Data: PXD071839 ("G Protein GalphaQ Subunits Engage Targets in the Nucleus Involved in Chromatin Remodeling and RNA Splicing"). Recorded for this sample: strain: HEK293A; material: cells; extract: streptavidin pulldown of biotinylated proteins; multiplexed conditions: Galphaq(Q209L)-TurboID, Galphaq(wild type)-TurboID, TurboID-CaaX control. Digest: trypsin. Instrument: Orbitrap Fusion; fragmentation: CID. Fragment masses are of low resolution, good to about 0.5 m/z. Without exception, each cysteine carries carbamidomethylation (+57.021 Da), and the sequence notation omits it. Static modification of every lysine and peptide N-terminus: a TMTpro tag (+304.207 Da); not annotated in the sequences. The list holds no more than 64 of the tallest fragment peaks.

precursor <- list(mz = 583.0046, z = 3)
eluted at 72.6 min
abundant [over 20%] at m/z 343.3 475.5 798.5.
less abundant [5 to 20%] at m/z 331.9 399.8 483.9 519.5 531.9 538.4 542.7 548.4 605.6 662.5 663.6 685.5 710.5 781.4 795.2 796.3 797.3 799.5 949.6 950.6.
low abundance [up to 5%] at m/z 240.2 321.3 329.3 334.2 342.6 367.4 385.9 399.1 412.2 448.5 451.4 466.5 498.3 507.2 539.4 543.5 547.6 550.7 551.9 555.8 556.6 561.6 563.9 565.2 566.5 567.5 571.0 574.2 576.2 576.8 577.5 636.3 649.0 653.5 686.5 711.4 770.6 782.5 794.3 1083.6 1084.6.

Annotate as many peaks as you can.
343.3 (b4++), 399.8 (b5++), 451.4 (y1), 475.5 (y7++), 483.9 (b7++), 519.5 (b8++), 531.9 (y8++), 538.4 (y2), 539.4 (y2 isotope), 548.4 (b3), 605.6 (b10++), 649.0 (b11++), 653.5 (y3), 685.5 (b4), 710.5 (y4), 711.4 (y4 isotope), 770.6 (a5), 781.4 (y5), 782.5 (y5 isotope), 798.5 (b5), 799.5 (b5 isotope), 949.6 (y7), 950.6 (y7 isotope)

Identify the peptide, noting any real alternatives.
  AATHIPAAGDSK (prob. 99%)

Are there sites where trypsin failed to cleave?
No.

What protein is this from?
Band 4.1-like protein 5 (EPB41L5, Q9HCM4), residues 29 to 40.

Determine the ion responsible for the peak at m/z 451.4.
m/z 451.4 is labelled y1, which refers to the last residue (K), charge 1+.

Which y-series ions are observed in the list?
y1, y2, y3, y4, y5, y7 and y8.